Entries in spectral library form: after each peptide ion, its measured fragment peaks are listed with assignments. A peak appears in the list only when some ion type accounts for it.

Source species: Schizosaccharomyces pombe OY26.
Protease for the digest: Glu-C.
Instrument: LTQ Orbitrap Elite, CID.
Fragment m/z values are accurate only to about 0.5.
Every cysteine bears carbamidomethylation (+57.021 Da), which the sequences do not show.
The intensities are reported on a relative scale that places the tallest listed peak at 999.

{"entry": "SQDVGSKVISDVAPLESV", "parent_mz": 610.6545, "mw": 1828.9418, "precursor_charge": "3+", "MZ": [205.23, 316.22, 331.35, 334.26, 430.33, 526.39, 527.39, 544.42, 545.34, 558.90, 574.31, 615.56, 635.09, 644.06, 672.68, 701.01, 702.33, 714.51, 741.56, 749.08, 804.55, 813.57, 848.14, 857.11, 914.70, 916.55, 1286.82, 1287.90], "abundance": [81, 45, 48, 36, 45, 130, 55, 314, 93, 95, 56, 102, 83, 503, 54, 53, 121, 42, 102, 249, 93, 999, 359, 429, 51, 38, 99, 36], "ion": ["y2", "y3-H2O", "b3", "y3", "b4", "y5-H2O", "y5-H2O iso1", "y5", "y5 iso1", "b11 2+", "b6", "y6", "b13-H2O 2+", "b13 2+", "y13 2+", "y14 2+", "b7", "y7", "y15-H2O 2+", "b15 2+", "b16-H2O 2+", "b16 2+", "b17-H2O 2+", "b17 2+", "b9", "y9", "b13", "b13 iso1"]}
Posterior probability: 99%

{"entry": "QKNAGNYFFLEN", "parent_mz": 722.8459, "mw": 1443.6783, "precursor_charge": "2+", "MZ": [262.06, 375.20, 522.24, 656.80, 669.28, 758.36, 776.41, 832.39, 905.43, 906.40, 923.49, 1003.45, 1052.53, 1053.47, 1070.56, 1071.48, 1183.57, 1184.69], "abundance": [290, 394, 592, 581, 890, 539, 334, 531, 614, 829, 514, 215, 518, 999, 435, 245, 739, 501], "ion": ["y2", "y3", "y4", "b11 2+", "y5", "b7-H2O", "b7", "y6", "b8-H2O", "b8-NH3", "b8", "y8", "b9-H2O", "b9-NH3", "b9", "b9 iso1", "b10", "b10 iso1"]}
Posterior probability: 99%

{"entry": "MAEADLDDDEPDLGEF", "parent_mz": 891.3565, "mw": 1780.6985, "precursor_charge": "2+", "MZ": [403.33, 603.47, 631.44, 677.40, 678.52, 746.39, 861.49, 921.52, 976.56, 1036.57, 1087.67, 1105.38, 1106.52, 1151.57, 1317.68, 1379.62, 1412.53, 1430.76, 1450.63, 1487.89, 1616.75], "abundance": [44, 45, 52, 683, 32, 93, 130, 33, 45, 200, 75, 999, 102, 54, 114, 41, 86, 275, 70, 86, 144], "ion": ["b4", "a6", "b6", "y6", "y6 iso1", "b7", "b8", "y8", "b9", "y9", "b10-H2O", "b10", "b10 iso1", "y10", "b12", "y12", "b13-H2O", "b13", "y13", "b14", "b15"]}
Posterior probability: 99%

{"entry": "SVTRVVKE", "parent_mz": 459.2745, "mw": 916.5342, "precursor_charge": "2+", "MZ": [147.89, 158.96, 187.04, 259.02, 276.10, 366.22, 375.20, 385.73, 415.69, 543.32, 544.26, 614.37, 624.36, 642.40, 643.35, 714.37, 731.40, 770.49, 771.45], "abundance": [108, 213, 100, 96, 220, 143, 56, 119, 104, 205, 37, 178, 79, 999, 332, 23, 313, 267, 150], "ion": ["y1", "a2", "b2", "y2-NH3", "y2", "y6 2+", "y3", "b7 2+", "y7 2+", "b5", "b5 iso1", "a6", "b6-H2O", "b6", "b6 iso1", "y6-NH3", "y6", "b7", "b7 iso1"]}
Posterior probability: 99%

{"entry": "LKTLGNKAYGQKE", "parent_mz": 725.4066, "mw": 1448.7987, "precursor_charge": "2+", "MZ": [242.24, 276.10, 386.25, 438.30, 461.26, 604.93, 610.28, 624.29, 625.13, 695.30, 696.17, 755.54, 808.52, 823.58, 826.49, 937.50, 972.67, 989.61, 990.73, 994.47, 995.52, 1029.67, 1046.60, 1090.49, 1107.57, 1108.75, 1156.63, 1174.67, 1175.67, 1190.63, 1191.65, 1208.64, 1209.60], "abundance": [216, 221, 140, 92, 295, 729, 114, 353, 99, 444, 143, 265, 204, 209, 294, 299, 96, 415, 194, 948, 374, 97, 134, 97, 648, 281, 93, 627, 376, 169, 179, 999, 534], "ion": ["b2", "y2", "y3-H2O", "b4-H2O", "y4", "y11 2+", "b6-NH3", "y5", "y5 iso1", "y6", "y6 iso1", "b7", "b8-H2O", "y7", "b8", "y8", "b9-NH3", "b9", "b9 iso1", "y9", "y9 iso1", "b10-NH3", "b10", "y10-NH3", "y10", "y10 iso1", "b11-H2O", "b11", "b11 iso1", "y11-H2O", "y11-NH3", "y11", "y11 iso1"]}
Posterior probability: 99%